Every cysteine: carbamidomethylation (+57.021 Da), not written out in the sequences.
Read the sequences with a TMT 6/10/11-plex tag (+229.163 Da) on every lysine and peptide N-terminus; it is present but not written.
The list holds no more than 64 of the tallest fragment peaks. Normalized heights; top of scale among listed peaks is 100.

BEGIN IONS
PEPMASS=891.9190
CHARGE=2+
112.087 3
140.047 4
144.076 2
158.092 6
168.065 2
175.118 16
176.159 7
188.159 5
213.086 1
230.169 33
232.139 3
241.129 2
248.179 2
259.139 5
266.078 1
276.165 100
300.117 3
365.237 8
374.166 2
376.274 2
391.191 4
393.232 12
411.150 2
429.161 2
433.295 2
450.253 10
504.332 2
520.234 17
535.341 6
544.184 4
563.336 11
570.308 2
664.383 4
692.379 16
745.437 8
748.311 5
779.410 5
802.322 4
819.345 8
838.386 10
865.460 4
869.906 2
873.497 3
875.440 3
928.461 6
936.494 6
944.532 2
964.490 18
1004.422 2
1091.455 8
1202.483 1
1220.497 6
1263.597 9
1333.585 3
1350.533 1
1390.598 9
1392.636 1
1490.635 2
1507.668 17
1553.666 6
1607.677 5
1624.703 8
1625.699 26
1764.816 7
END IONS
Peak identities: 112.087 [imm(R-NH3)], 158.092 [y1-NH3], 175.118 [y1], 230.169 [cleaved tag], 259.139 [y2-NH3], 276.165 [y2], 300.117 [int PSD], 365.237 [a1], 374.166 [y3-NH3], 391.191 [y3], 393.232 [b1], 429.161 [int PSDE], 450.253 [b2], 520.234 [y4], 535.341 [a3], 544.184 [int PSDED], 563.336 [b3], 664.383 [a4], 692.379 [b4], 779.410 [b5], 802.322 [y7-NH3], 819.345 [y7], 875.440 [b6-H2O], 936.494 [a7], 964.490 [b7], 1004.422 [y9], 1091.455 [y10], 1202.483 [y11-H2O], 1220.497 [y11], 1263.597 [b10], 1333.585 [y12], 1390.598 [y13], 1392.636 [b11], 1490.635 [b12-NH3], 1507.668 [b12]
Proposed peptide: YGLESNAPSDEDTR
Probability correct: 99%
Other contenders: none found
Mods: only the fixed ones | Monoisotopic mass: 1781.8271 Da | Precursor mass error: -2.0 ppm | Measured neutral mass: 1781.823 Da | Order not fixed by the main ion series: N6-A7, P8-D10

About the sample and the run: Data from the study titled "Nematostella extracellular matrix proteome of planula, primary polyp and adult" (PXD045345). The specimen is from Nematostella vectensis. Mesoglea decellularized with N-lauryl-sarcosinate and water washes; proteins solubilized in 1 M DTT at 90 °C, TCA precipitated, SP3 trypsin digestion, TMT10plex labelling pooled as TMT9plex, offline high pH RP fractionation, LC-MS/MS on Q Exactive. Sample conditions: material: decellularized mesoglea (extracellular matrix). The protease used was trypsin. Measured on Q Exactive.